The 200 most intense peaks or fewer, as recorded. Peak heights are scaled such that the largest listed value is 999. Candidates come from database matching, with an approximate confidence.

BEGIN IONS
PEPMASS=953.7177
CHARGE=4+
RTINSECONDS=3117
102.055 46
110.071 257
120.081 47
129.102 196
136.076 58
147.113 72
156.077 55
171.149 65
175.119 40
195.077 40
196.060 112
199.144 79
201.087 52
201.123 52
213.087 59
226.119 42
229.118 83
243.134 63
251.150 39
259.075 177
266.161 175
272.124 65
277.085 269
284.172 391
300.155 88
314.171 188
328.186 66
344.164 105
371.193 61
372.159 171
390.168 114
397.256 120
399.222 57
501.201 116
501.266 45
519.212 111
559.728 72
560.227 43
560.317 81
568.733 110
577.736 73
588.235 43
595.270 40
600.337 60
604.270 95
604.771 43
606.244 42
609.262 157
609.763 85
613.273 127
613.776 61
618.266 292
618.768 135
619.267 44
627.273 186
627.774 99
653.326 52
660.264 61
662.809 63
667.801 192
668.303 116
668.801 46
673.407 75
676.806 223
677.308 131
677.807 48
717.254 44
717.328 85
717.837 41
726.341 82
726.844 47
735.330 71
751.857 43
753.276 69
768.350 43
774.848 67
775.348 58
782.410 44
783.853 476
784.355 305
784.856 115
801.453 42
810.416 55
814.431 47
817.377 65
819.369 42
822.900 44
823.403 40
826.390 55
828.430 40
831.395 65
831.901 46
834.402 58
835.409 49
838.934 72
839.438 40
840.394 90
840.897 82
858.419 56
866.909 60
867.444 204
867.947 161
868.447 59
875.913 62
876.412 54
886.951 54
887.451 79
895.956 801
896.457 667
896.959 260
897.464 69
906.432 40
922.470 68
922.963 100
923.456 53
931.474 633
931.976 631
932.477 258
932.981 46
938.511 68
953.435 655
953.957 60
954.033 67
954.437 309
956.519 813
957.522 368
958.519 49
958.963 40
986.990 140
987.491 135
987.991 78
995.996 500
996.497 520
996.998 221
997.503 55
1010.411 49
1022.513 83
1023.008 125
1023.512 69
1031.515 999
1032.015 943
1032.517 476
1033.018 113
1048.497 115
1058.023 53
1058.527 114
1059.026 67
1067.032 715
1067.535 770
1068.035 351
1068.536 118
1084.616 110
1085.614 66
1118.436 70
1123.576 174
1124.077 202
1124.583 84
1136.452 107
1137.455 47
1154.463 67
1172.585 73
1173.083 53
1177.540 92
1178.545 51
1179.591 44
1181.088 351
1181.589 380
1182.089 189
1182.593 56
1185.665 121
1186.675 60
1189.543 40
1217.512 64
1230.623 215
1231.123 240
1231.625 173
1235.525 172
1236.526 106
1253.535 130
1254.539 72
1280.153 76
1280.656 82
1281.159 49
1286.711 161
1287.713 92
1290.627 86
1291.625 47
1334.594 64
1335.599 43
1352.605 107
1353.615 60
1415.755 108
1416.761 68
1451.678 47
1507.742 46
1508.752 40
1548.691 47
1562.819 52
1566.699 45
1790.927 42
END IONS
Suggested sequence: EM(+15.99)IESM(+15.99)KEGSVVVDLAAEAGGNFETTKPGELYIHK
ID confidence: high, 99%
Other possibilities: none in contention
Elemental formula: C165H263N41O58S2 | Mass error: +2.2 ppm | Cleavages seen: 29 of 34 | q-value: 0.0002 | Organism: Homo sapiens | Observed mass: 3810.842 Da | Residues whose order the peaks leave open: E1-M2, K7-E8, G9-S10, P28-E30
Peaks accounted for:
a1 102.055
imm H 110.071
imm F 120.081
y1-H2O 129.102
imm Y 136.076
y1 147.113
int VV-CO 171.149
int VV 199.144
int AE 201.087
int DL-CO 201.123
b2-CH4SO 213.087
int DL 229.118
int IE 243.134
int IH 251.150
b2-H2O 259.075
y2-H2O 266.161
int AAE 272.124
b2 277.085
y2 284.172
int DLA 300.155
int VVD 314.171
int VDL 328.186
int DLAA 371.193
b3-H2O 372.159
b3 390.168
y3 397.256
int VDLA 399.222
b4-H2O 501.201
b4 519.212
y4 560.317
b10-H2O(2+) 568.733
b10(2+) 577.736
b5-H2O 588.235
b5 606.244
b11-H2O(2+) 618.266
b11-H2O(2+) M+1 618.768
b11-H2O(2+) M+2 619.267
b11(2+) 627.273
b11(2+) M+1 627.774
b12-H2O(2+) 667.801
b12-H2O(2+) M+1 668.303
b12-H2O(2+) M+2 668.801
y5 673.407
b12(2+) 676.806
b12(2+) M+1 677.308
b12(2+) M+2 677.807
b13-H2O(2+) 717.328
b13(2+) 726.341
b13(2+) M+1 726.844
b6 753.276
b14-H2O(2+) 774.848
b14-H2O(2+) M+1 775.348
b14(2+) 783.853
b14(2+) M+1 784.355
b14(2+) M+2 784.856
b7-CH4SO 817.377
b15-H2O(2+) 831.395
b15-H2O(2+) M+1 831.901
y14(2+) 838.934
y14(2+) M+1 839.438
b15(2+) 840.394
b15(2+) M+1 840.897
b16-H2O(2+) 866.909
y15(2+) 867.444
y15(2+) M+1 867.947
y15(2+) M+2 868.447
b16(2+) 875.913
b16(2+) M+1 876.412
y16-H2O(2+) 886.951
y16-NH3(2+) 887.451
y16(2+) 895.956
y16(2+) M+1 896.457
y16(2+) M+2 896.959
y16(2+) M+3 897.464
y17-H2O(2+) 922.470
y17-NH3(2+) 922.963
y17(2+) 931.474
y17(2+) M+1 931.976
y17(2+) M+2 932.477
y17(2+) M+3 932.981
y8-H2O 938.511
y8 956.519
y8 M+1 957.522
y8 M+2 958.519
y18-H2O(2+) 986.990
y18-H2O(2+) M+1 987.491
y18-H2O(2+) M+2 987.991
y18(2+) 995.996
y18(2+) M+1 996.497
y18(2+) M+2 996.998
y18(2+) M+3 997.503
b8 1010.411
y19-H2O(2+) 1022.513
y19-NH3(2+) 1023.008
y19-NH3(2+) M+1 1023.512
y19(2+) 1031.515
y19(2+) M+1 1032.015
y19(2+) M+2 1032.517
y19(2+) M+3 1033.018
y20-H2O(2+) 1058.023
y20-NH3(2+) 1058.527
y20-NH3(2+) M+1 1059.026
y20(2+) 1067.032
y20(2+) M+1 1067.535
y20(2+) M+2 1068.035
y20(2+) M+3 1068.536
y9 1084.616
y9 M+1 1085.614
y21(2+) 1123.576
y21(2+) M+1 1124.077
y21(2+) M+2 1124.583
b10-H2O 1136.452
b10-H2O M+1 1137.455
b10 1154.463
y22-NH3(2+) 1172.585
y22-NH3(2+) M+1 1173.083
y22(2+) 1181.088
y22(2+) M+1 1181.589
y22(2+) M+2 1182.089
y22(2+) M+3 1182.593
y10 1185.665
y10 M+1 1186.675
b11-CH4SO 1189.543
y23(2+) 1230.623
y23(2+) M+1 1231.123
y23(2+) M+2 1231.625
b11-H2O 1235.525
b11-H2O M+1 1236.526
b11 1253.535
b11 M+1 1254.539
y24(2+) 1280.153
y24(2+) M+1 1280.656
y24(2+) M+2 1281.159
y11 1286.711
y11 M+1 1287.713
b12-H2O 1334.594
b12-H2O M+1 1335.599
b12 1352.605
b12 M+1 1353.615
y12 1415.755
y12 M+1 1416.761
b13 1451.678
b14-H2O 1548.691
y13 1562.819
b14 1566.699

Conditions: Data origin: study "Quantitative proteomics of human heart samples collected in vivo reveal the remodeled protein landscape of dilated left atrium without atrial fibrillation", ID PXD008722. Derived from Homo sapiens. Sample conditions: material: right atrium biopsy; clinical group: mitral valve regurgitation; fraction: 7. Peptides were generated by digestion with trypsin. Spectra from Q Exactive, fragmentation method HCD.